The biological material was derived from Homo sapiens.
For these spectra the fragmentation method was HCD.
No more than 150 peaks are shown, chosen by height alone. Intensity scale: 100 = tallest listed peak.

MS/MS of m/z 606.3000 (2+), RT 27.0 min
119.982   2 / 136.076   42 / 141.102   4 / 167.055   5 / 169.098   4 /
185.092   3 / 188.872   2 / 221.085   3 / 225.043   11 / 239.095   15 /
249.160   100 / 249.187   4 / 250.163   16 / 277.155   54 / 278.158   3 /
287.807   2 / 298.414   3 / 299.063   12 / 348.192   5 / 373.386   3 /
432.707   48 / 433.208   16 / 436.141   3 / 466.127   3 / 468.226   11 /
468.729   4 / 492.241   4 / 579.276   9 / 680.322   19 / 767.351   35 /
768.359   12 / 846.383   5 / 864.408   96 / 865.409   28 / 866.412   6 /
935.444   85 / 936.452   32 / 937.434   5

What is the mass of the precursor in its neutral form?
It comes to 1210.585 Da, via (m/z − 1.00728) × 2.

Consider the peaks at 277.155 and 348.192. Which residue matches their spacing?
The difference is 71.037, which corresponds to alanine (A), residue mass 71.037.

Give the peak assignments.
a2 at 249.160; y8 at 864.408; y9 at 935.444; b2 at 277.155; y8(2+) at 432.707; Y immonium at 136.076; y7 at 767.351; y9 iso1 at 936.452; y8 iso1 at 865.409; y6 at 680.322; a2 iso1 at 250.163; y8(2+) iso1 at 433.208; y7 iso1 at 768.359; y9(2+) at 468.226; y5 at 579.276; y8 iso2 at 866.412; b3 at 348.192; y9(2+) iso1 at 468.729; int AP-CO at 141.102; y4 at 492.241; int AP at 169.098; b2 iso1 at 278.158; int PS at 185.092

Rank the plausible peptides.
1) YIAPSTSSTER (99%)

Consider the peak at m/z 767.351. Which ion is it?
The peak at m/z 767.351 is the ion y7, which here means the last 7 residues (STSSTER), charge 1+.

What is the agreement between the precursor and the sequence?
We calculate m/z 606.2988, so the error is +2.0 ppm.